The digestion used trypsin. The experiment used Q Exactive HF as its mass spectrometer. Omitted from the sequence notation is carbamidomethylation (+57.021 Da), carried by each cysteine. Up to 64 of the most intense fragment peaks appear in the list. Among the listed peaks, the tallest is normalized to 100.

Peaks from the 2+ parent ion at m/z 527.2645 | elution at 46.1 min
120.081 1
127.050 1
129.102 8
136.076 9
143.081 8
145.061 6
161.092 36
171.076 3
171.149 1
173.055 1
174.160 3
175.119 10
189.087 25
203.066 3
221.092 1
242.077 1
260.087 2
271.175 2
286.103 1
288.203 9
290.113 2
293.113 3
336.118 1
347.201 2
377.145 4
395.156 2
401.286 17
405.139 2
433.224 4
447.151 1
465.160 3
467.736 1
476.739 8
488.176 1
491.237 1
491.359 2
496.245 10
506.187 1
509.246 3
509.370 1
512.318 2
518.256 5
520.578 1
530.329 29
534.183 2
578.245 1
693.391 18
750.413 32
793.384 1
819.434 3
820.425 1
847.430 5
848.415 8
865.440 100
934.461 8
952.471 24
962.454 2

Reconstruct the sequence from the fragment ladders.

Precursor record: m/z 527.2645 | charge 2+ | neutral mass 1052.514 Da.

y ladder, starting at 19.018 for water plus a proton, read from the C-terminus:
y1 175.119: +156.101 = R
y2 288.203: +113.084 = L/I
y3 401.286: +113.083 = L/I
y4 530.329: +129.043 = E
y5 693.391: +163.062 = Y
y6 750.413: +57.022 = G
y7 865.440: +115.027 = a gap consistent with D
y8 952.471: +87.031 = S
Beyond the last y ion, up to the whole peptide (MH+): 101.05 = T

That gives TS[115.027]GYELLR; these steps do not settle the rest. L is written for L/I.

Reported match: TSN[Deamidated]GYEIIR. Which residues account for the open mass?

N[Deamidated] accounts for the 115.027 gap (calc. 115.027).
Calculated mass 1052.514 Da; observed 1052.514 Da.

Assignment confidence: 99%
Peaks accounted for:
136.08 → Y immonium
145.06 → int(N[Deamidated]G-CO)
161.09 → a2
171.08 → b2-H2O
173.06 → int(N[Deamidated]G)
175.12 → y1
189.09 → b2
203.07 → int(SN[Deamidated])
221.09 → int(GY)
242.08 → int(SN[Deamidated]G-H2O)
260.09 → int(SN[Deamidated]G)
271.18 → y2-NH3
286.10 → b3-H2O
288.20 → y2
293.11 → int(YE)
336.12 → int(N[Deamidated]GY)
347.20 → y5²⁺
401.29 → y3
433.22 → y7²⁺
465.16 → int(N[Deamidated]GYE)
467.74 → y8-H2O²⁺
476.74 → y8²⁺
506.19 → b5-H2O
512.32 → y4-H2O
518.26 → parent-H2O²⁺
530.33 → y4
693.39 → y5
750.41 → y6
847.43 → y7-H2O
848.42 → y7-NH3
865.44 → y7
934.46 → y8-H2O
952.47 → y8